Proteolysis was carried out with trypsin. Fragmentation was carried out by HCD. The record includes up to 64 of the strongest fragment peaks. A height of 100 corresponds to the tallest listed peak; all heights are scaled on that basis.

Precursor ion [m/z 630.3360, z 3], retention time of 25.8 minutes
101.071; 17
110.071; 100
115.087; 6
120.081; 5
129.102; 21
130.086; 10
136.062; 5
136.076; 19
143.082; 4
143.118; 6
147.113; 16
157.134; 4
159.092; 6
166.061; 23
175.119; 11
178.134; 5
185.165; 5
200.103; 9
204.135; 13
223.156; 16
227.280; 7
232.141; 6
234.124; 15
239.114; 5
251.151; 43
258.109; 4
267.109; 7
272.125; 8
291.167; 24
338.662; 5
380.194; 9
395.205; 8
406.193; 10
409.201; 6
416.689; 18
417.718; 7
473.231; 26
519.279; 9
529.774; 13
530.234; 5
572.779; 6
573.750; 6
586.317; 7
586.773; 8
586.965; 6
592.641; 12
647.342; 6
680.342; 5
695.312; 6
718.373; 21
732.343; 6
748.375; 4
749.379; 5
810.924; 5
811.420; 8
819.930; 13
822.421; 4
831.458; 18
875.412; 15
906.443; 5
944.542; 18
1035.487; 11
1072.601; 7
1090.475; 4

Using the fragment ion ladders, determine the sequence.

Given a precursor m/z of 630.3360 and a charge of 3+, the neutral mass equals 1887.986 Da.

Take water plus a proton (19.018) as the start and read the y series from the C-terminus:
y1 147.113: +128.095 = K
y2 204.135: +57.022 = G
y3 291.167: +87.032 = S
y4 406.193: +115.026 = D
y5 519.279: +113.086 = L/I
y6 647.342: +128.063 = Q
y7 718.373: +71.031 = A
y8 831.458: +113.085 = L/I
y9 944.542: +113.084 = L/I
y10 1072.601: +128.059 = Q
MH+ exceeds the last y ion by 816.39, corresponding to residues not identified by this step

For the b series, read from the N-terminus and start from a proton (1.007):
b2 251.151: +250.144 = a gap that may be H + L/I (this step gives no order)
b3 380.194: +129.043 = E
b(n) 680.342: +300.148 = residues not identified by this step

Joining the ladders at b 680.342 and y 1072.601: 137.06 = H

The steps fix [250.144]E[300.148]HQLLAQLDSGK, where a mass stands for residues that they leave open. Leu and Ile weigh the same, so both are written L.

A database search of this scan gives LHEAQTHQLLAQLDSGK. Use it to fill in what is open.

Gap 250.144 -> LH (250.143)
Gap 300.148 -> AQT (300.143)
Calculated mass 1887.980 Da; observed 1887.986 Da.

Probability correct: 99%
Interpreted peaks: 101.071 -> immonium Q | 110.071 -> immonium H | 129.102 -> y1-H2O | 130.086 -> y1-NH3 | 147.113 -> y1 | 200.103 -> AQ internal | 204.135 -> y2 | 223.156 -> a2 | 239.114 -> TH internal | 251.151 -> b2 | 267.109 -> HE internal | 291.167 -> y3 | 380.194 -> b3 | 406.193 -> y4 | 409.201 -> b7^2 | 473.231 -> b8^2 | 519.279 -> y5 | 529.774 -> b9^2 | 586.317 -> b10^2 | 592.641 -> y16^3 | 647.342 -> y6 | 680.342 -> b6 | 718.373 -> y7 | 810.924 -> y15-H2O^2 | 811.420 -> y15-NH3^2 | 819.930 -> y15^2 | 831.458 -> y8 | 944.542 -> y9 | 1072.601 -> y10